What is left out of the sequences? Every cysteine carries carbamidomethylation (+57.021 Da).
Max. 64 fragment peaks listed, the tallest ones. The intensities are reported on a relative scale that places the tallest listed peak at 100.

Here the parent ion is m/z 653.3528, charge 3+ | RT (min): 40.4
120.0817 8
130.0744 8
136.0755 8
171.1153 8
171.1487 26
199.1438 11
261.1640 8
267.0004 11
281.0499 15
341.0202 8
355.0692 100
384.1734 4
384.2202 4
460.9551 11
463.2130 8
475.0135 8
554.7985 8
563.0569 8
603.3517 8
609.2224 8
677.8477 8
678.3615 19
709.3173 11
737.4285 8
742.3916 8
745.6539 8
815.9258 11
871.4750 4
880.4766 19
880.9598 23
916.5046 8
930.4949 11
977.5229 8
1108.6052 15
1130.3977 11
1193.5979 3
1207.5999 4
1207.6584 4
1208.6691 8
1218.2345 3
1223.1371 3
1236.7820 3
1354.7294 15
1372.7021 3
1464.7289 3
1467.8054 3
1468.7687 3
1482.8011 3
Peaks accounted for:
immonium F	120.0817
immonium Y	136.0755
a2	171.1487
b2	199.1438
y9^2	554.7985
y5-NH3	603.3517
y13^2	815.9258
y8	977.5229
y10	1207.6584
y11	1354.7294
y12	1467.8054
Peptide matches:
- VVEYLFVMELDFLKGR (confidence 90%)
Modifications: none
Chemical formula: C93H144N20O24S
Monoisotopic mass: 1957.0383 Da
Precursor mass error: -0.9 ppm
Explained intensity: 22%
Backbone bonds with an ion: 7 of 15
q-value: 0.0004
Stretches of unproven order: E9-R16

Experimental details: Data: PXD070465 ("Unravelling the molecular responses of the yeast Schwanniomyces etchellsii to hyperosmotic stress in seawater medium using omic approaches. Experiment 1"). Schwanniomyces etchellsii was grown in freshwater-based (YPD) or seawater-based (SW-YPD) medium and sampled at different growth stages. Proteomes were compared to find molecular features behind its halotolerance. Conditions of this sample: organism: Schwanniomyces etchellsii; strain: CECT 11406; material: yeast cells. Proteolysis: trypsin. Which instrument? TripleTOF 6600+.